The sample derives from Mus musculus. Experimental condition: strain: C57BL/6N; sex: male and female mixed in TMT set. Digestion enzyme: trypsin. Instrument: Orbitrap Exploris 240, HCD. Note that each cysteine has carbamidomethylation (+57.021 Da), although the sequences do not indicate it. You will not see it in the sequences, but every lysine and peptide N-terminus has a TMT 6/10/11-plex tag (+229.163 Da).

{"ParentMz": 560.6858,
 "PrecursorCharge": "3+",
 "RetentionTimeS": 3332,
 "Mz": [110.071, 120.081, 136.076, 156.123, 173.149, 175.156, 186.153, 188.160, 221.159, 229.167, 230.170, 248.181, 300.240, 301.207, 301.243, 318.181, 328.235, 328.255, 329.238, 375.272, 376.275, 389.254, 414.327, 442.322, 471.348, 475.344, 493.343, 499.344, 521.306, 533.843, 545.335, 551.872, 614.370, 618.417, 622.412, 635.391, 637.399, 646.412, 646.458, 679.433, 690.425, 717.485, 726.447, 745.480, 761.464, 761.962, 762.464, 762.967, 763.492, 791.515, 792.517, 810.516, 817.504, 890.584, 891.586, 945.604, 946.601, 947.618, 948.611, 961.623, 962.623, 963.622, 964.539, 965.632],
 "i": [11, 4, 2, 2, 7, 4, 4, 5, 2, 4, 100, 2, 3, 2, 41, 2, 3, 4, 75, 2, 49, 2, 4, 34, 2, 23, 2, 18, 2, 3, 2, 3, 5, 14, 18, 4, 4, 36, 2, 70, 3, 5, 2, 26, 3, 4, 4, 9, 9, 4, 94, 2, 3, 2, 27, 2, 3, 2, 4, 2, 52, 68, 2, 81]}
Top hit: AVVDKWFK, probability 90%
Elemental formula: C73[13C]12H133N14[15N]3O17 | Share of listed intensity explained: 19% | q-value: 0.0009 | Source protein: Cystathionine beta-synthase (Cbs, Q91WT9) | Protein positions: 315-322 | Taxon: Mus musculus | Order not fixed by the main ion series: K5-F7
Peak identities: 120.081 -> immonium F, 230.170 -> whole tag, 301.207 -> b1, 376.275 -> y1, 471.348 -> a3, 499.344 -> b3, 533.843 -> y4 2+, 614.370 -> b4, 690.425 -> y7 2+